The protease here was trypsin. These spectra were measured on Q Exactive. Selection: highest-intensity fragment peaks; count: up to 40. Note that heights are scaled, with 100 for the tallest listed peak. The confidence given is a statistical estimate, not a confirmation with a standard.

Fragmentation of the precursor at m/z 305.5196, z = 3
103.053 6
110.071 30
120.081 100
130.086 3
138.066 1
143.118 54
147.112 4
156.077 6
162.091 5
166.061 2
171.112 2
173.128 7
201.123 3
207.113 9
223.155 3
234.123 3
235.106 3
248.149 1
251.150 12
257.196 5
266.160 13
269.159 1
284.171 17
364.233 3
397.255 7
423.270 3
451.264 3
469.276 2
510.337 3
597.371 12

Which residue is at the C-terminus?
Lysine, symbol K.

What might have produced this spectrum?
GIFSILHK, probability 99%

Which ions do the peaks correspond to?
immonium H (110.07), immonium F (120.08), y1-17 (130.09), a2 (143.12), y1 (147.11), b2 (171.11), int SI-28 (173.13), int SI (201.12), int FS-28 (207.11), int LH-28 (223.16), int FS (235.11), int LH (251.15), y2-18 (266.16), y2 (284.17), int ILH (364.23), y3 (397.26), int SILH (451.26), y4 (510.34), y5 (597.37)

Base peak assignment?
What appears at m/z 120.081 is immonium F, namely the immonium ion of phenylalanine.